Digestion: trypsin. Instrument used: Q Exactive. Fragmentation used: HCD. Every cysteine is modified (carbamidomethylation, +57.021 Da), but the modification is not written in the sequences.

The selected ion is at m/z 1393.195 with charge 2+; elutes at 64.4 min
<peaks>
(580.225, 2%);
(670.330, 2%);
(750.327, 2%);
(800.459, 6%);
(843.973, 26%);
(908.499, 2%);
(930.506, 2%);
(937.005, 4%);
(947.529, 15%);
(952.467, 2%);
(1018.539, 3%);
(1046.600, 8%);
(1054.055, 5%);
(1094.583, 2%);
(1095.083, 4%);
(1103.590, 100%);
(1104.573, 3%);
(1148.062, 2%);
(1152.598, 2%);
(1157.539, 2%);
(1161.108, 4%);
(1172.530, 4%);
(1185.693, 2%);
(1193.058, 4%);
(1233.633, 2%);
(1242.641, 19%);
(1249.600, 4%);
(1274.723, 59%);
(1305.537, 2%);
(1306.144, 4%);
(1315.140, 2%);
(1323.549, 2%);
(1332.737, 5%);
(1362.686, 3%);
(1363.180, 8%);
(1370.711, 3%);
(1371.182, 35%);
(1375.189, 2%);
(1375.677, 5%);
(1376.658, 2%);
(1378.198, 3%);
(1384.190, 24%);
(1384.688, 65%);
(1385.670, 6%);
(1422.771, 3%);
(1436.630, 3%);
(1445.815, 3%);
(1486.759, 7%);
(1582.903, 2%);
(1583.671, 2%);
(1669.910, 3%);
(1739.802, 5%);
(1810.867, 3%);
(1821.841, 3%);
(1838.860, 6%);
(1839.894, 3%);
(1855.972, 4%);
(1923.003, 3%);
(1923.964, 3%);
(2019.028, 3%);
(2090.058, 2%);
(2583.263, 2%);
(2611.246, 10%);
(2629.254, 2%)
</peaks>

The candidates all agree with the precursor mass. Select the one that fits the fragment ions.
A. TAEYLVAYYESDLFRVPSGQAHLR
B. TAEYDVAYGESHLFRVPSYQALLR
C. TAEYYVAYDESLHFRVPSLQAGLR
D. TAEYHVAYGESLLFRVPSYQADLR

B
Matched b and y ions by option: 7 for A, 21 for B, 5 for C and 5 for D.

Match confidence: near certain, 99%
Assigned peaks:
580.225  b5
750.327  b7
800.459  y13(2+)
843.973  y14(2+)
908.499  y15(2+)
930.506  y8-NH3
937.005  y16(2+)
947.529  y8
1018.539  y17(2+)
1046.600  y9
1054.055  y18(2+)
1094.583  y19-H2O(2+)
1095.083  y19-NH3(2+)
1103.590  y19(2+)
1152.598  y20-NH3(2+)
1157.539  b20(2+)
1161.108  y20(2+)
1193.058  b21(2+)
1233.633  y21-H2O(2+)
1242.641  y21(2+)
1249.600  b22(2+)
1305.537  b12-H2O
1306.144  b23(2+)
1323.549  b12
1332.737  y11-NH3
1384.190  precursor-H2O(2+)
1384.688  precursor-NH3(2+)
1436.630  b13
1445.815  y12-NH3
1669.910  y14-NH3
1739.802  b15
1810.867  a16
1821.841  b16-NH3
1838.860  b16
1855.972  y16-NH3
2019.028  y17-NH3